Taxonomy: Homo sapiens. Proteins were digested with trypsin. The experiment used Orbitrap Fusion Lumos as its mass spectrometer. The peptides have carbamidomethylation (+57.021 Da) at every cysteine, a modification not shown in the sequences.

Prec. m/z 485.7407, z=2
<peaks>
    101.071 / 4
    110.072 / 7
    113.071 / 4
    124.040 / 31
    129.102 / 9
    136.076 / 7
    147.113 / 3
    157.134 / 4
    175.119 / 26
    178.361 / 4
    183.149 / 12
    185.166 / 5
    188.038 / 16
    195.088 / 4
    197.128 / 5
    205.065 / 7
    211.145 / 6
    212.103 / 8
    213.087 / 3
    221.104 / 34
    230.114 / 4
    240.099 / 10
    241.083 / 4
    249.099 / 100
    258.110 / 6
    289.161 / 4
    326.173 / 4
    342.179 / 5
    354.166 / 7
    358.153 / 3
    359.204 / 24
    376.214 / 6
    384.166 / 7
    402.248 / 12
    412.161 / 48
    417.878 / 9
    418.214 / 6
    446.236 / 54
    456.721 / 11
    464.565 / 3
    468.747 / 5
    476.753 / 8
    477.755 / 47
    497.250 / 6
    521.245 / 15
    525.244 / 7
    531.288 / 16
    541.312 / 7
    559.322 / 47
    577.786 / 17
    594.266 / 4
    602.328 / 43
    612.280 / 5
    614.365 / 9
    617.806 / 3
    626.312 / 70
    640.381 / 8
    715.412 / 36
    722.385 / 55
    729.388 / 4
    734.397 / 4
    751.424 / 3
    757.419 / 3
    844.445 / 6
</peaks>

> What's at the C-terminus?
R = arginine.

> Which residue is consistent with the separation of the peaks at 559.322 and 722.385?
That is a gap of 163.063, so it matches tyrosine (Y) (residue mass 163.063).

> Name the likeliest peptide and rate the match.
(pyro)-QHYLSPSR (firm)

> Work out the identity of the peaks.
immonium Q	101.071
immonium H	110.072
immonium Y	136.076
y1	175.119
a2	221.104
b2	249.099
y3-NH3	342.179
y3	359.204
a3	384.166
b3	412.161
y4	446.236
a4	497.250
b4	525.244
y5-H2O	541.312
y5	559.322
b5-H2O	594.266
b5	612.280
y6	722.385